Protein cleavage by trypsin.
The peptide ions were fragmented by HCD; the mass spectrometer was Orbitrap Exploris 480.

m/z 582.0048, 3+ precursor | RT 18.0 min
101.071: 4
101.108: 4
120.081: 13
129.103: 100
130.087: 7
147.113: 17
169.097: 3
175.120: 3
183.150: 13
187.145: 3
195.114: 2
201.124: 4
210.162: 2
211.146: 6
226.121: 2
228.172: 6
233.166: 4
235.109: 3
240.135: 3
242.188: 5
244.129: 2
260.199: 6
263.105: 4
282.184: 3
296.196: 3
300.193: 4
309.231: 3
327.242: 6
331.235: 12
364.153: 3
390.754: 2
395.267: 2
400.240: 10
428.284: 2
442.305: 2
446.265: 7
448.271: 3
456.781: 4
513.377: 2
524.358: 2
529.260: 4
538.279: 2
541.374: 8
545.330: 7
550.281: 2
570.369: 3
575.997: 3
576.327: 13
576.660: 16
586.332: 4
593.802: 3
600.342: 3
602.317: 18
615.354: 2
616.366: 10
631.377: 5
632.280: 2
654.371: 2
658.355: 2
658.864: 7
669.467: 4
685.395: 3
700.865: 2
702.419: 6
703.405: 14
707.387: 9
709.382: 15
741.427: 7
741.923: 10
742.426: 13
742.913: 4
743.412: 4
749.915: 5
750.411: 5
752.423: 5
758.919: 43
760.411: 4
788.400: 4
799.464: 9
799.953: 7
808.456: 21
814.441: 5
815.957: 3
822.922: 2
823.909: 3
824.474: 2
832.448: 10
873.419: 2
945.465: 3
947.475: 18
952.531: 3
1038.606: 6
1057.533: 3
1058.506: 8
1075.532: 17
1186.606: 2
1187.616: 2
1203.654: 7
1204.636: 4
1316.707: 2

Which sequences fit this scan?
KVVTIKQDESAVDALK [99%]

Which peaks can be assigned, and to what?
101.07 immonium Q
101.11 a1+
129.10 y1-H2O+
130.09 y1-NH3+
147.11 y1+
201.12 internal VT
210.16 b2-H2O+
211.15 b2-NH3+
228.17 b2+
242.19 y2-H2O+
260.20 y2+
282.18 internal VVT-H2O
300.19 internal VVT
309.23 b3-H2O+
327.24 b3+
331.24 y3+
390.75 b7-NH3++
428.28 b4+
442.31 internal VTIK
446.27 y4+
448.27 b8-NH3++
456.78 b8++
513.38 a5+
529.26 y10-H2O++
538.28 y10++
541.37 b5+
545.33 y5+
576.00 precursor-H2O+++
576.33 precursor-NH3+++
576.66 precursor-NH3+++ M+1
593.80 y11-NH3++
600.34 b11++
602.32 y11++
616.37 y6+
658.86 y12++
669.47 b6+
685.40 y7-H2O+
700.87 y13-NH3++
703.41 y7+
707.39 b13++
709.38 y13++
742.91 b14++
743.41 b14++ M+1
749.92 y14-H2O++
750.41 y14-NH3++
758.92 y14++
808.46 y15++
814.44 y8-H2O+
832.45 y8+
947.48 y9+
1057.53 y10-H2O+
1058.51 y10-NH3+
1075.53 y10+
1186.61 y11-NH3+
1187.62 y11-NH3+ M+1
1316.71 y12+
Probable co-eluting peptide: FDTVDKPAAPAAATQLK [z=3] - b2+ 263.11, b3+ 364.15, y6+ 631.38, y7+ 702.42, y11+ 1038.61